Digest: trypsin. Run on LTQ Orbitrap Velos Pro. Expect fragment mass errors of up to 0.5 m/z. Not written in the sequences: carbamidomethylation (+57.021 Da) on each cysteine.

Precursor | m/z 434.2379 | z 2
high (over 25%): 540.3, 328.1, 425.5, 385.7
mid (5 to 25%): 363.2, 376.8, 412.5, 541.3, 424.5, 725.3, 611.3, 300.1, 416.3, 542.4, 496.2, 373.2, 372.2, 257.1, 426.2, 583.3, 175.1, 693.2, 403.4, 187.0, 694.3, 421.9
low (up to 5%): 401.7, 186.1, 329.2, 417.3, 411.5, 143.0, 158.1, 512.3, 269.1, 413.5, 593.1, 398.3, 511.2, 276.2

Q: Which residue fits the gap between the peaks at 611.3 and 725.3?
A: The interval measures 114.0 and matches asparagine (N), residue mass 114.0.

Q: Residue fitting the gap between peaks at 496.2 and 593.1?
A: The two peaks differ by 96.9; this matches proline (P), residue mass 97.1.

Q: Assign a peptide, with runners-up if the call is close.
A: AANAPAPGAK
Probability: 99%

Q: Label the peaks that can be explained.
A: 143.0 = b2 | 257.1 = b3 | 300.1 = a4 | 328.1 = b4 | 363.2 = y8²⁺ | 372.2 = y4 | 425.5 = precursor-H2O²⁺ | 496.2 = b6 | 540.3 = y6 | 541.3 = y6 13C | 593.1 = b7 | 611.3 = y7 | 725.3 = y8